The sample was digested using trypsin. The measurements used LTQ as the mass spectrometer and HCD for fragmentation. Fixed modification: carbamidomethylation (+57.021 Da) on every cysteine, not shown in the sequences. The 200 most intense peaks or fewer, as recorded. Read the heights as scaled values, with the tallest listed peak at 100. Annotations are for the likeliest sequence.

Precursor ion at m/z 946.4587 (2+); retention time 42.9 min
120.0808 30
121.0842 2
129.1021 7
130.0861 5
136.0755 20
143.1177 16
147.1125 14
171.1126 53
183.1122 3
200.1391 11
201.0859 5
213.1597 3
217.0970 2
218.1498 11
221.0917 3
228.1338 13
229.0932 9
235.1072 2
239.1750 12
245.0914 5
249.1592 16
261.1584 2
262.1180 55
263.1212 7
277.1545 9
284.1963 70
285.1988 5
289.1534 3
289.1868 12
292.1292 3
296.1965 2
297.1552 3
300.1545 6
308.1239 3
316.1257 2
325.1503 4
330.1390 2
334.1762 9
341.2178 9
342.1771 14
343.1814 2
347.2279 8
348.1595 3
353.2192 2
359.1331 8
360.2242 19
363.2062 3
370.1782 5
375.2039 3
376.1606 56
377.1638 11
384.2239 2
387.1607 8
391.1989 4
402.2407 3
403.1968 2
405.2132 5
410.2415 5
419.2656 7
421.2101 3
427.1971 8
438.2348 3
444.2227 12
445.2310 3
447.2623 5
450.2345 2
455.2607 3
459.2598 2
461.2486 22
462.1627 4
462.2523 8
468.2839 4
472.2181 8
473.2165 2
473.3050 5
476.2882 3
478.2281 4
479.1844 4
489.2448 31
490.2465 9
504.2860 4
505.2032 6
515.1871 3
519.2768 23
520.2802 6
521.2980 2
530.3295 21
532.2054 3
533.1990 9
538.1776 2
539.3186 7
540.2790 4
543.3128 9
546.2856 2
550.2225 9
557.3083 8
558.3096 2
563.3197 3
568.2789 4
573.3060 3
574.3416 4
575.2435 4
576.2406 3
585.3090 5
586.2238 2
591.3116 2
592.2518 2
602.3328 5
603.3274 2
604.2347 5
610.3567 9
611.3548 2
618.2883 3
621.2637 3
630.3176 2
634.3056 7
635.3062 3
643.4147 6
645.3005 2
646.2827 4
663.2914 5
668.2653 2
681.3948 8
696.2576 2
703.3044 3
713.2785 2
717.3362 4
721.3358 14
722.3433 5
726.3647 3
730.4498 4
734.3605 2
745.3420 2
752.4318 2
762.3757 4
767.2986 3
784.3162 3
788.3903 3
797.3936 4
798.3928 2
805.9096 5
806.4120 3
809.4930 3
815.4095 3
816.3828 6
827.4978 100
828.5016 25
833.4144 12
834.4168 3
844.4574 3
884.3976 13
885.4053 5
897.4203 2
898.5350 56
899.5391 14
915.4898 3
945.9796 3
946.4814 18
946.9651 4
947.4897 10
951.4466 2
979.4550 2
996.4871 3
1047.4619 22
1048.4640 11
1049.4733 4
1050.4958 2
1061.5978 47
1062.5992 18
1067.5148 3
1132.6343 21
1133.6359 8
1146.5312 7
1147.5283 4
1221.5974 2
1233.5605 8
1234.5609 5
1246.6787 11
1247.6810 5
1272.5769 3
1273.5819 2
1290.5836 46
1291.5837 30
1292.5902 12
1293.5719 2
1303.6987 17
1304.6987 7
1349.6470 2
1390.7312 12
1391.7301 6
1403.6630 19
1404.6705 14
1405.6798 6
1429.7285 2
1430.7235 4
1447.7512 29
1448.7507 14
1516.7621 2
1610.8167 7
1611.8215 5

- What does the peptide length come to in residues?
  The peptide has 17 residues.

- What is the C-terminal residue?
  Lysine, symbol K.

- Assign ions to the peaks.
    147.11 y1 +K
  347.23 y3 +TV
  519.28 y5 +GD
  634.31 y6 +D
  721.34 y7 +S
  884.40 y8 +Y
  1047.46 y9 +Y
  1146.53 y10 +V
  1233.56 y11 +S
  1290.58 y12 +G
  1403.66 y13 +I
  1516.76 y14 +L
  262.12 b2 +FN
  376.16 b3 +N
  489.24 b4 +L
  602.33 b5 +I
  129.10 y1-H2O
  130.09 y1-NH3
  1272.58 y12-H2O
  245.09 b2-NH3
  359.13 b3-NH3
  472.22 b4-NH3
  461.25 a4
  284.20 internal LIG
  341.22 internal NLI
  342.18 internal NNL
  455.26 internal NNLI
  120.08 imm. F
  136.08 imm. Y
  121.08 imm. F isotope
  263.12 b2 isotope
  285.20 internal LIG isotope
  343.18 internal NNL isotope
  377.16 b3 isotope
  462.25 a4 isotope
  490.25 b4 isotope
  520.28 y5 isotope
  635.31 y6 isotope
  722.34 y7 isotope
  885.41 y8 isotope
  1048.46 y9 isotope
  1049.47 y9 2nd isotope
  1147.53 y10 isotope
  1234.56 y11 isotope
  1273.58 y12-H2O isotope
  1291.58 y12 isotope
  1292.59 y12 2nd isotope
  1404.67 y13 isotope
  1405.68 y13 2nd isotope

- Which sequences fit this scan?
  FNNLIGSVYYSDGDTVK - 99%
Likely interfering peptide: AEVASSGASSFDELPDALK, charge 2, m/z 947.46; its peaks: b2 201.09, b3 300.15, y5 543.31, y11 1221.60, y13 1349.65